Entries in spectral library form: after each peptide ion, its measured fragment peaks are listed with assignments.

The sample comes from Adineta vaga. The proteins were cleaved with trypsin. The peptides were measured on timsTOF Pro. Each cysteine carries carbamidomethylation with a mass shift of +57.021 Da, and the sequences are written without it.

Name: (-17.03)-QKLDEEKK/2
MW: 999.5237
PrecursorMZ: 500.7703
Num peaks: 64
222.1235 6 b(2)-H2O
223.1084 4 b(2)-NH3
229.1194 3 internal LD
240.1338 25 b(2)
245.0769 3 internal DE
270.1811 3
305.1816 44
312.1568 3
325.2265 10 a(3)
335.2081 15 b(3)-H2O
344.1475 8
353.2193 42 b(3)
358.1631 9 internal LDE
367.1949 3
372.2389 3
386.2392 5 y(3)-H2O
387.1876 4 internal EEK
404.2497 31 y(3)
411.2251 3
414.2375 4
422.2409 6
427.1807 6
429.2371 6
439.2227 4
445.1947 5
448.1852 5
450.2419 10
457.2298 5
468.2448 28 b(4)
484.2019 3
485.2129 4
485.2275 3
491.7659 22 parent-H2O 2+
515.2845 11 y(4)-H2O
533.2928 35 y(4)
543.2787 3
547.2526 3
551.2862 6
561.2618 3
569.2939 8 a(5)
579.2742 9 b(5)-H2O
583.2711 3
597.2908 26 b(5)
598.2870 12
630.3125 6 y(5)-H2O
631.3088 8
636.3049 3
648.3214 91 y(5)
658.3017 6
662.3189 3
668.3598 14
678.3491 3
696.3573 17
699.3360 5
743.3949 12 y(6)-H2O
743.4662 11
755.3679 4
761.4025 100 y(6)
771.3920 5
779.3904 4
797.4050 5
856.4442 3
873.4564 5
900.4907 3
Est. probability: 98%

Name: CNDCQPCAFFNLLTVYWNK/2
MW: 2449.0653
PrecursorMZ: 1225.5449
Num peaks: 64
261.1566 6 y(2)
275.0811 5 b(2)
390.1134 9 b(3)
390.1246 5
392.2213 4
423.2577 4
429.2305 5
447.2355 19 y(3)
476.2037 4
505.1129 5
533.1079 8 b(4)-NH3
550.1377 13 b(4)
567.1509 4
567.1669 22
570.1756 6
575.2675 5
587.1885 35
610.2979 94 y(4)
643.2425 4
650.2013 13 a(5)
661.1857 5
678.1949 46 b(5)
680.1937 16
687.3260 7
687.3438 6
709.3661 24 y(5)
710.3792 5
716.2605 6
775.2522 7 b(6)
790.3586 4
810.4159 35 y(6)
812.4188 10
866.3039 5
878.3968 5
887.9470 7
901.4678 7
923.5040 17 y(7)
935.2668 7
935.2856 4 b(7)
978.9222 4
995.5664 4
1007.3164 18
1013.5216 7
1022.4443 6
1030.9849 7 y(16) 2+
1037.5889 4
1123.5348 5
1127.5544 6
1151.6298 6
1152.5831 4
1164.4828 5
1171.6079 9
1216.5448 6 parent-H2O 2+
1216.6362 5
1217.0988 8
1217.5034 5
1217.5353 10
1218.0319 23
1218.1257 5
1227.2653 4
1227.5767 100
1297.6864 5 y(10)
1309.3342 4
1644.8400 5
Est. probability: 99%

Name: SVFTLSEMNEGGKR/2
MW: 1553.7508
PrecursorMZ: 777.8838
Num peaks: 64
245.0905 7
250.1247 6
288.1321 6
289.1508 11
304.1257 7
334.1757 25 b(3)
344.1967 6
355.2326 24
417.2144 30 b(4)-H2O
417.2527 7 y(4)
435.2235 36 b(4)
435.2353 8
436.2125 6
468.3189 10
471.7537 6
502.3039 9
504.2331 10 y(9) 2+
504.3079 6
530.3002 25 b(5)-H2O
546.3036 13 y(5)
560.7763 19 y(10) 2+
562.7941 10
596.3763 8
611.2993 15 y(11) 2+
611.3245 6
631.3434 6
635.3375 5 b(6)
656.8248 8
660.3428 30 y(6)
661.3295 7
665.8415 7
666.3376 10
675.8264 7 y(12)-H2O 2+
676.3250 9 y(12)-NH3 2+
677.3514 6
683.8265 5
684.8354 37 y(12) 2+
685.3363 55 y(12) 2+ 13C
689.3550 8
710.3859 5
728.3711 7
745.3881 8
747.3724 7
768.8809 31 parent-H2O 2+
769.3500 5
769.9148 11
779.8357 6
779.9112 19
791.3868 54 y(7)
793.3849 9
874.4300 11
917.4780 10
920.4261 42 y(8)
926.3987 6
961.4586 30
990.4417 5 y(9)-NH3
1007.4589 100 y(9)
1089.5178 12
1090.5195 13
1120.5502 31 y(10)
1202.5931 11
1221.5914 36 y(11)
1368.6553 7 y(12)
1369.6528 9 y(12) 13C
Est. probability: 99%

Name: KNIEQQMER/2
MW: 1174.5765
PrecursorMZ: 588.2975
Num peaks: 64
243.1490 6 b(2)
305.1644 5
309.1584 6
328.2341 5 a(3)
339.2050 5 b(3)-NH3
353.1576 5
354.1156 4
354.1843 4
356.2300 13 b(3)
357.1682 5
368.1535 4
435.2053 7 y(3)
468.2650 5
515.2578 7
517.2446 5
523.2025 5
534.3053 5
537.2932 5
538.3032 10
551.2907 4
553.2385 5
563.2610 12 y(4)
568.2891 6
570.2959 6
570.6787 5
571.2703 8
572.7771 5
579.2921 16 parent-H2O 2+
579.3093 4
579.7827 41 parent-NH3 2+
580.2871 44 parent-NH3 2+ 13C
580.7540 4
580.7655 7
594.3197 12
596.3065 11 b(5)-NH3
630.2838 5
656.2883 6
673.3126 12 y(5)-H2O
674.2902 8 y(5)-NH3
691.3248 47 y(5)
692.3196 13
693.3110 5
751.4719 4
787.3811 5
789.3907 4
803.3483 6 y(6)-NH3
820.3196 5
820.3642 100 y(6)
822.3898 9
830.3468 8
831.3383 5
843.4523 4
929.4588 4
933.4193 6
933.4459 32 y(7)
934.4510 54
947.4952 11
1028.5454 6
1030.4587 12 y(8)-NH3
1047.4872 86 y(8)
1049.4790 17
1050.5144 5
1058.4568 14
1059.4614 18
Est. probability: 99%

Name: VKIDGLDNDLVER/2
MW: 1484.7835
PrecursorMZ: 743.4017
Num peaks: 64
235.1074 5
241.1389 8
270.1799 27
323.2447 7 b(3)-H2O
323.2533 6
341.2530 32 b(3)
343.1611 6 internal LDN
371.2292 5
385.2081 16
400.2640 7
403.2276 15 y(3)
442.2374 6
456.2828 33 b(4)
513.3036 6 b(5)
516.3167 61 y(4)
533.7530 6
548.2740 5
555.3094 12
562.8054 7
580.2761 7
598.3846 7
609.4230 5
613.3330 5 y(5)-H2O
626.3902 29 b(6)
628.4086 5
629.8175 20 y(11) 2+
631.3426 10 y(5)
632.0181 5
640.2635 6
678.8143 5
686.3146 6
686.5807 7
693.8647 85 y(12) 2+
698.2984 6
709.3669 6
720.8378 6
721.3918 6
725.8864 9
728.3605 6 y(6)-NH3
729.4316 7
733.8573 6
734.3935 9 parent-H2O 2+
734.8435 10
734.8913 29 parent-NH3 2+
741.3843 6
741.4161 25 b(7)
745.3800 87 y(6)
814.1859 6
818.3981 5
838.0776 6
843.3787 6 y(7)-NH3
855.4575 6 b(8)
860.4093 77 y(7)
862.4410 7
876.4147 5
970.4631 12
970.4871 8 b(9)
973.4898 15 y(8)
1030.5144 100 y(9)
1033.5204 6
1084.5743 7
1112.4871 5
1145.5432 94 y(10)
1258.6277 65 y(11)
Est. probability: 99%